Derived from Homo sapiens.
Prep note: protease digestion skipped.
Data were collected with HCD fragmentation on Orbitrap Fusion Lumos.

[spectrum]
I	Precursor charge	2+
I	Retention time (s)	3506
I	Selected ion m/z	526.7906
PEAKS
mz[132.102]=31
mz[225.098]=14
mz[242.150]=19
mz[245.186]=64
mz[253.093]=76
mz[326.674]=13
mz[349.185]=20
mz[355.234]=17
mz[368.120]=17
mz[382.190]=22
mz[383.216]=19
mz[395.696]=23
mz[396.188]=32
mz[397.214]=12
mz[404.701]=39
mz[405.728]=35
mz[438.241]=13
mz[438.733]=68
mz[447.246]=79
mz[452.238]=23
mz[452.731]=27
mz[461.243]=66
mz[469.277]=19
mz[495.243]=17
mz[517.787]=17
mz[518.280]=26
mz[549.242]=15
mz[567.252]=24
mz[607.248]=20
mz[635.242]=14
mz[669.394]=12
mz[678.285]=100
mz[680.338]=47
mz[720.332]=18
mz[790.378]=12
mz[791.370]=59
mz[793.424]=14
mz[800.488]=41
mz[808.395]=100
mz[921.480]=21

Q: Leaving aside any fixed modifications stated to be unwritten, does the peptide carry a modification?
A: No reportable modification.

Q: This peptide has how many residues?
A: Its length is 9 residues.

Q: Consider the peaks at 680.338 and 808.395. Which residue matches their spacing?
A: Subtraction gives 128.057, which matches the residue mass of glutamine (Q) (128.059).

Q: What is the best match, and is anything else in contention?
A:
- DHDKALQLL: near certain, 99%

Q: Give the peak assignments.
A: 132.102 is y1, 245.186 is y2, 800.488 is y7, 469.277 is y8^2, 253.093 is b2, 368.120 is b3, 567.252 is b5, 680.338 is b6, 808.395 is b7, 404.701 is b7^2, 921.480 is b8, 461.243 is b8^2, 355.234 is y3-18, 549.242 is b5-18, 790.378 is b7-18, 791.370 is b7-17, 395.696 is b7-18^2, 396.188 is b7-17^2, 452.238 is b8-18^2, 452.731 is b8-17^2, 225.098 is a2, 517.787 is p-18^2, 518.280 is p-17^2, 242.150 is int LQ

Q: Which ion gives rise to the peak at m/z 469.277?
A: mz=469.277; ion=y8^2; description=the last 8 residues (HDKALQLL), charge 2+

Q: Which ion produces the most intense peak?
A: The peak at m/z 808.395 is assigned to b7, which represents the first 7 residues (DHDKALQ), charge 1+.

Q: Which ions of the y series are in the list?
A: y1, y2, y7 and y8.

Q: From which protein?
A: Zinc finger FYVE domain-containing protein 26 (ZFYVE26, Q68DK2), residues 1593 to 1601.